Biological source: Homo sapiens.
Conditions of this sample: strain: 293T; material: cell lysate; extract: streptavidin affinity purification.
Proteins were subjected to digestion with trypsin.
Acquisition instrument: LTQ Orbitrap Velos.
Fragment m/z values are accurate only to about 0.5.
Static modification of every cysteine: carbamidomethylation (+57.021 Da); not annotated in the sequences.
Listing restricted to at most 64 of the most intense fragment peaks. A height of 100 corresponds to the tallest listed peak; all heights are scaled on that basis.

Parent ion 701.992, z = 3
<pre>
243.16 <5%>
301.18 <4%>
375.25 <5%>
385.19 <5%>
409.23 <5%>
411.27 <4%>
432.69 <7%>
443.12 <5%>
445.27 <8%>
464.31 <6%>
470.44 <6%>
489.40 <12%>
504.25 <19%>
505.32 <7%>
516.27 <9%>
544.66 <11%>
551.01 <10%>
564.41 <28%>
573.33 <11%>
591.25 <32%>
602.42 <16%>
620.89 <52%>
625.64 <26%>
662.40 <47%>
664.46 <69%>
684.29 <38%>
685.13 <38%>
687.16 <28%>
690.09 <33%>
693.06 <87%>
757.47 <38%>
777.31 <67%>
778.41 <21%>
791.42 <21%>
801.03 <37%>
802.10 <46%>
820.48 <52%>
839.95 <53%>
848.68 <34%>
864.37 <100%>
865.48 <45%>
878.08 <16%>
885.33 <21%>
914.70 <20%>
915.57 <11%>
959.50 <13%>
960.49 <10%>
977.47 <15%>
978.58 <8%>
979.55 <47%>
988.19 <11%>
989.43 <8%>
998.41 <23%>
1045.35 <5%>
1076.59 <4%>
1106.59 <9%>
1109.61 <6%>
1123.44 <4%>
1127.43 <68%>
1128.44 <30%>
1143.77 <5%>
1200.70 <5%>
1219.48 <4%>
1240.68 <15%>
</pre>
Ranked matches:
1. VSYQDYEIEISDASEVEK - 99%
Elemental formula: C91H138N20O37; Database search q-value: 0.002; Protein's organism: Homo sapiens; Precursor neutral mass: 2102.954 Da; Stretches of unproven order: V1-S2, Q4-E7
Annotation: 375.25 -> y3, 432.69 -> y8²⁺, 443.12 -> b7²⁺, 489.40 -> y9²⁺, 504.25 -> y4, 505.32 -> y4 isotope, 564.41 -> b9²⁺, 573.33 -> y5-H2O, 591.25 -> y5, 620.89 -> b10²⁺, 662.40 -> y6, 664.46 -> b11²⁺, 757.47 -> b13²⁺, 777.31 -> y7, 778.41 -> y7 isotope, 801.03 -> b14²⁺, 864.37 -> y8, 878.08 -> y15²⁺, 885.33 -> b7, 914.70 -> b16²⁺, 959.50 -> y16²⁺, 977.47 -> y9, 978.58 -> y9 isotope, 979.55 -> b17²⁺, 998.41 -> b8, 1106.59 -> y10, 1127.43 -> b9, 1128.44 -> b9 isotope, 1219.48 -> y11, 1240.68 -> b10